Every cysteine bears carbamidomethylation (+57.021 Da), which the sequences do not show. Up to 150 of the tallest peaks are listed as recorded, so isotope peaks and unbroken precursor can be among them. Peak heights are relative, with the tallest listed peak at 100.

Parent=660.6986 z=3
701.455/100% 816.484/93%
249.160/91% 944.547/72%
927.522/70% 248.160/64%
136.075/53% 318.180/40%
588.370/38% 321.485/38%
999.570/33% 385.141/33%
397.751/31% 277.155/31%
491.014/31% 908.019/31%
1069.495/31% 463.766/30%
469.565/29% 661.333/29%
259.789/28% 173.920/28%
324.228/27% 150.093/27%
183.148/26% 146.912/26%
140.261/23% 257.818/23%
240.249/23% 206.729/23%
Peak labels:
ion	m/z
immonium Y	136.08
y2	248.16
a2	249.16
b2	277.16
int(IGF)	318.18
y8-H2O^2	463.77
y5	588.37
y6	701.46
y7	816.48
y8-NH3	927.52
y8	944.55
Call: YIGFIGGSGAIQDINLITK, 0.90
Mods: none; Molecular formula: C91H146N22O27; Calculated mass: 1979.0728 Da; Precursor error: +0.6 ppm; Explained intensity: 56%; Protein's organism: Flavobacterium johnsoniae; Order taken from the database: Y1-I2, G3-I11, N15-I17, T18-K19

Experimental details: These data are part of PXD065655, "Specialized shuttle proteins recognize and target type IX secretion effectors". The sample was sourced from Flavobacterium johnsoniae. Proteolytic enzyme: trypsin. MS/MS acquired on Q Exactive Plus. Processing: isotope clusters collapsed and converted to charge 1; other peaks left as measured.